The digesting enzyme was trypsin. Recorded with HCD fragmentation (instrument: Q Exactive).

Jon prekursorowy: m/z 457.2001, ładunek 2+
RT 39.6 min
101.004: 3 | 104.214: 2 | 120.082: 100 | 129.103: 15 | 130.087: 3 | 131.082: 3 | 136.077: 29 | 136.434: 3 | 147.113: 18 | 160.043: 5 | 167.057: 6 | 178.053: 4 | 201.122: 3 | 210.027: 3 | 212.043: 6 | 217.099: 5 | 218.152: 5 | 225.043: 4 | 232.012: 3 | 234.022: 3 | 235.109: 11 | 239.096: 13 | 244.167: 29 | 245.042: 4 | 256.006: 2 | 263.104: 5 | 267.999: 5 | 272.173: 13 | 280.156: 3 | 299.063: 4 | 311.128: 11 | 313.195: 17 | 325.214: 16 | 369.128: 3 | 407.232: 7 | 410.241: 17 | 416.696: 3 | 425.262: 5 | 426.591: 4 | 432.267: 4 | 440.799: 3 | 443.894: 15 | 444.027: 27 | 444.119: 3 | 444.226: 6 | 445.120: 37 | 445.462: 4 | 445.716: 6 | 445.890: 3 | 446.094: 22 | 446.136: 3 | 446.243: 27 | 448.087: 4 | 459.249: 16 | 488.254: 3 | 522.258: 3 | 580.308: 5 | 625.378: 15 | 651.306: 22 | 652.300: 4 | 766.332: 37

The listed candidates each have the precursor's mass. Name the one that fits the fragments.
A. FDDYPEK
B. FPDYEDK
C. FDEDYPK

Choice C (FDEDYPK). b and y ion matches: 4 for A, 2 for B and 7 for C.

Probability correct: 99%
Ion assignments: 120.082 immonium F | 129.103 y1-H2O | 130.087 y1-NH3 | 136.077 immonium Y | 147.113 y1 | 235.109 a2 | 244.167 y2 | 263.104 b2 | 407.232 y3 | 522.258 y4 | 651.306 y5 | 766.332 y6